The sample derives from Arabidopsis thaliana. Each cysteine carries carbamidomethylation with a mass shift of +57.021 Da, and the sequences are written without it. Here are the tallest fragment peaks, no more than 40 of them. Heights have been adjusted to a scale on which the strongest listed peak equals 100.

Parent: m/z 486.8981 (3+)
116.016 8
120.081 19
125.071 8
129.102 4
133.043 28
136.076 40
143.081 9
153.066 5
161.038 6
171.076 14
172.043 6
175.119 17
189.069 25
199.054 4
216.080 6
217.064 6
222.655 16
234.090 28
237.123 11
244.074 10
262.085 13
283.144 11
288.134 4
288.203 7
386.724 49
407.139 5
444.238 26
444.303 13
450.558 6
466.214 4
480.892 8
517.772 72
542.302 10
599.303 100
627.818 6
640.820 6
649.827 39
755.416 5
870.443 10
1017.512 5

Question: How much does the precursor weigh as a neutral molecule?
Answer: That works out to 1457.672 Da: (m/z − 1.00728) × 3.

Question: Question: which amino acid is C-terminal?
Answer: Arginine, R.

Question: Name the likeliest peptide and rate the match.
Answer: CTYFDNVDRLR
Confidence: 99%

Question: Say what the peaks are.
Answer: y1 (175.12) | y2 (288.20) | y3 (444.30) | y3++ (222.66) | y6++ (386.72) | y7++ (444.24) | y8++ (517.77) | y9++ (599.30) | y10++ (649.83) | b2 (262.09) | y4-NH3 (542.30) | y6-NH3 (755.42) | y7-NH3 (870.44) | y8-NH3 (1017.51) | y10-H2O++ (640.82) | b2-H2O (244.07) | b3-H2O (407.14) | a1 (133.04) | a2 (234.09) | prec-H2O+++ (480.89) | imm(F) (120.08) | imm(Y) (136.08)